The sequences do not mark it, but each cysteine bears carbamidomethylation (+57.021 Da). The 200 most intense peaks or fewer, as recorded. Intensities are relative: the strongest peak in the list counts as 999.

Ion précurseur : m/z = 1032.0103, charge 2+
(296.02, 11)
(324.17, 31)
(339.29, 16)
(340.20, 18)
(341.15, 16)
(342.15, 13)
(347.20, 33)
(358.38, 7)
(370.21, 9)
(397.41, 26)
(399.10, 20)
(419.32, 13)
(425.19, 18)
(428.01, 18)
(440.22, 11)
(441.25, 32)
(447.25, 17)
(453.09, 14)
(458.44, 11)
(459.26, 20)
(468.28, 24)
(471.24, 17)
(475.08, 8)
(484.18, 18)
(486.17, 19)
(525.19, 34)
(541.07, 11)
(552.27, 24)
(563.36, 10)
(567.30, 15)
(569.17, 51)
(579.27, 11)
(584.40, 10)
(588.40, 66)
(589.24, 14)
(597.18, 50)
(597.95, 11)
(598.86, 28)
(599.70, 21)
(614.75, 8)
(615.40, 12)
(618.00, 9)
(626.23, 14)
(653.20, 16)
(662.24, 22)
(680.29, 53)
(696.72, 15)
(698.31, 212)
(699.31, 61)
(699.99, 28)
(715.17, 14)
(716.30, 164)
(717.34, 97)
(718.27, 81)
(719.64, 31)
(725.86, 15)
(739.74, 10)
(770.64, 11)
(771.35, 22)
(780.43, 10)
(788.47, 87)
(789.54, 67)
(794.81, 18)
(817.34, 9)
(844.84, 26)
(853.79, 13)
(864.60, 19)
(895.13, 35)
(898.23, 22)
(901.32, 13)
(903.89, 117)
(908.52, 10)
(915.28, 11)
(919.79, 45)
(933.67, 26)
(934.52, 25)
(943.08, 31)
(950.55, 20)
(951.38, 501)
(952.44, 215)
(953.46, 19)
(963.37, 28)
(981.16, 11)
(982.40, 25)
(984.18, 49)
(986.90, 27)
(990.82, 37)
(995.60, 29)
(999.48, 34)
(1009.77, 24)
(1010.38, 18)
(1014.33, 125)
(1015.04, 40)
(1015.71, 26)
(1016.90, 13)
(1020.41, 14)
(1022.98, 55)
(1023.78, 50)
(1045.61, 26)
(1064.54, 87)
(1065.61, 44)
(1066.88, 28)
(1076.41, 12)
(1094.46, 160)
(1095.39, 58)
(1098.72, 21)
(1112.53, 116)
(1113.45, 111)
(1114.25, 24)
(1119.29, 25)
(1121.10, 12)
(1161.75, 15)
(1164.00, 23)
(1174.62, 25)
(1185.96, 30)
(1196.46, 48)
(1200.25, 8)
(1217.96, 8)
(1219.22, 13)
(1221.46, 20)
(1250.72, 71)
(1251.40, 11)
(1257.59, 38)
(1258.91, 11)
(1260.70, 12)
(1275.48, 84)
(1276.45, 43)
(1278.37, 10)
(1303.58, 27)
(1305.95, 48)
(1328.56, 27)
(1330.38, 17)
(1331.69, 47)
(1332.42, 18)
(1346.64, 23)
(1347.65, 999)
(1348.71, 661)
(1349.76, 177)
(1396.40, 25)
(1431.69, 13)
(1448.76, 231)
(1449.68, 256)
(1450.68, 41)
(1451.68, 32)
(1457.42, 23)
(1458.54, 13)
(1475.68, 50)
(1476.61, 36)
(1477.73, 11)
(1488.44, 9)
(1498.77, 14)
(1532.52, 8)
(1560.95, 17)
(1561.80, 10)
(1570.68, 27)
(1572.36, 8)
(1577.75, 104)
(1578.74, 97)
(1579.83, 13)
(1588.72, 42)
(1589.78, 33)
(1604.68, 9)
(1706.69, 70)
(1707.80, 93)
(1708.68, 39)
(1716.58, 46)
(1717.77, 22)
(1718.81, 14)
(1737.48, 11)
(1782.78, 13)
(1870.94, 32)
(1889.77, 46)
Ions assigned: y3 (347.20), b5-H2O (468.28), y5 (588.40), y5 13C (589.24), b6-H2O (597.18), b7-H2O (698.31), b7 (716.30), y6 (717.34), y7-NH3 (771.35), y7 (788.47), y15++ (903.89), y8 (951.38), y8 13C (952.44), b9 (999.48), precursor-H2O++ (1022.98), y9 (1064.54), y9 13C (1065.61), b10-H2O (1094.46), b10-H2O 13C (1095.39), b10 (1112.53), y10 (1250.72), b11-H2O (1257.59), b11 (1275.48), b11 13C (1276.45), b12-H2O (1328.56), b12 (1346.64), y11 (1347.65), y11 13C (1348.71), y12 (1448.76), y12 13C (1449.68), b13 (1475.68), b13 13C (1476.61), b14-H2O (1570.68), y13 (1577.75), y13 13C (1578.74), b14 (1588.72), b14 13C (1589.78), b17-H2O (1870.94)
Candidates, best first: {"EGAVEETPWIYAELQTAR": "99%"}
Calculated monoisotopic mass: 2062.0007 Da | Precursor error: +2.6 ppm | Matched intensity: 60% | From protein: Toll/interleukin-1 receptor domain-containing protein (B2M23_09290, A0AAC9W2I4) | Residues: 146-163 | Protein's organism: Eubacterium limosum | Residues whose order the peaks leave open: E1-A3, V4-E5, T16-R18

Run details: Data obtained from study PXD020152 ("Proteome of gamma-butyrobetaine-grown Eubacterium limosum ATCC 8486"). In terms of species, the sample is from Eubacterium limosum. Conditions of this sample: strain: ATCC 8486; genome: CP019962.1; material: cells; treatment: gamma-butyrobetaine as growth substrate; dose: 50 mM; medium: defined anaerobic low salt medium. The digest was prepared with trypsin. The mass spectrometer used for acquisition was Orbitrap Fusion. Fragment m/z values are accurate only to about 0.5.